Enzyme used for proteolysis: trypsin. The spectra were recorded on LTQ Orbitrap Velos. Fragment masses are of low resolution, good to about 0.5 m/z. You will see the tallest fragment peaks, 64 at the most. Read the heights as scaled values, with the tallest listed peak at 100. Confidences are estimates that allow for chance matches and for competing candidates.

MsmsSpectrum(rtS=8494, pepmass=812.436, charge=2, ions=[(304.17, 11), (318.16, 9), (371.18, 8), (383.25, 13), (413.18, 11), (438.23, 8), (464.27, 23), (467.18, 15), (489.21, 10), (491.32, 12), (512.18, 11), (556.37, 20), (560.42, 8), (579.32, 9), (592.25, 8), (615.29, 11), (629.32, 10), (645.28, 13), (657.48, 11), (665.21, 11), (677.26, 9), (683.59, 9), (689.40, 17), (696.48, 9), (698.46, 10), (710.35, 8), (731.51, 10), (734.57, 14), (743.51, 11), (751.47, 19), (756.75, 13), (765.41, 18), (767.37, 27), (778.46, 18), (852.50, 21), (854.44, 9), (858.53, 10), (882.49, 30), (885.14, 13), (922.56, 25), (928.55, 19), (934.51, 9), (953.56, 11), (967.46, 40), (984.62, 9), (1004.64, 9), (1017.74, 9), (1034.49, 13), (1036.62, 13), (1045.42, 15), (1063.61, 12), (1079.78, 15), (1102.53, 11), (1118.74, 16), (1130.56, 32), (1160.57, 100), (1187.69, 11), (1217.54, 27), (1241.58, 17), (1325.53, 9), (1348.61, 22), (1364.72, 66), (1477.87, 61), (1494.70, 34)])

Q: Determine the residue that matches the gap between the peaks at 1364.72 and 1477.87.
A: They sit 113.15 apart, and that matches leucine or isoleucine (L/I) (residue mass 113.08).

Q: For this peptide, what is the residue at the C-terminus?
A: Lysine, symbol K.

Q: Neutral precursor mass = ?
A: The neutral mass is 1622.857 Da, from (m/z − 1.00728) × 2.

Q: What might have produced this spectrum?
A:
1. LLRPAAEMYDGFLK [0.99]

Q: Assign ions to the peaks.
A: 464.27: y4, 579.32: y5, 1241.58: y11, 383.25: b3, 751.47: b7, 882.49: b8, 1045.42: b9, 1160.57: b10, 1217.54: b11, 1364.72: b12, 1477.87: b13